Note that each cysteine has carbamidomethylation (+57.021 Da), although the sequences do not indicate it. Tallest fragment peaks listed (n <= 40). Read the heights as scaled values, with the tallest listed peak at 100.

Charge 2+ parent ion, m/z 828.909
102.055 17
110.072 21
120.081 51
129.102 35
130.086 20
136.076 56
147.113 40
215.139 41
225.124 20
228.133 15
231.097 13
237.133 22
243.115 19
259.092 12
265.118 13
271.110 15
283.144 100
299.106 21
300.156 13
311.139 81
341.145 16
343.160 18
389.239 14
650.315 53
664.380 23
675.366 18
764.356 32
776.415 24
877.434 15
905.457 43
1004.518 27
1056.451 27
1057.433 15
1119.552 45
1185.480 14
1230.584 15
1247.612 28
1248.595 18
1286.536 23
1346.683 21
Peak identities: y1 147.11, y3 389.24, y6 675.37, y7 776.42, y8 905.46, y9 1004.52, y10 1119.55, y11 1247.61, y12 1346.68, b2 311.14, y1-H2O 129.10, y1-NH3 130.09, y11-NH3 1230.58, a2 283.14, int(VQ) 228.13, int(ET) 231.10, int(VQD) 343.16, imm. E 102.06, imm. F 120.08, imm. Y 136.08
Best hit: FYVQDVETGTQLEK
Match confidence: 99%
Molecular formula: C74H113N17O26
Explained intensity: 61%
Backbone bonds with an ion: 9 of 13
Protein match: Staphylococcal nuclease domain-containing protein 1 (SND1, Q7KZF4)
Stretches of unproven order: F1-Y2, G9-Q11, L12-E13

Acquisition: The sample analysed here came from Homo sapiens. The sample: method: Q Exactive, LC-MS/MS. Method used for fragmentation: HCD.